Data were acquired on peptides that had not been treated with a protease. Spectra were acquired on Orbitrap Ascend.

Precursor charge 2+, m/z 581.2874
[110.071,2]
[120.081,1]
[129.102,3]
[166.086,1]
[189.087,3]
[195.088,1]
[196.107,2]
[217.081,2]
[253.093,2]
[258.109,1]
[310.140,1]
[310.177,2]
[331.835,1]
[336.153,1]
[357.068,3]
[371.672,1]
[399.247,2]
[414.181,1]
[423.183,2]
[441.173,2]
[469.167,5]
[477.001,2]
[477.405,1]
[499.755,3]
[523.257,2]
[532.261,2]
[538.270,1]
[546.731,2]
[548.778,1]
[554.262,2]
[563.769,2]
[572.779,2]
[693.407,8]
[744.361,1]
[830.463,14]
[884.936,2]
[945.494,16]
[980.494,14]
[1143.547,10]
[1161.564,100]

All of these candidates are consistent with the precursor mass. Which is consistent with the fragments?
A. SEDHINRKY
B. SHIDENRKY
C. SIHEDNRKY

A fits best.

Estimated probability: 0.99
Peak annotations: 310.18 [y2], 693.41 [y5], 830.46 [y6], 945.49 [y7], 217.08 [b2], 469.17 [b4], 980.49 [b8], 189.09 [a2], 441.17 [a4], 572.78 [prec-NH3^2+], 1161.56 [prec], 399.25 [NRK internal], 110.07 [immonium H]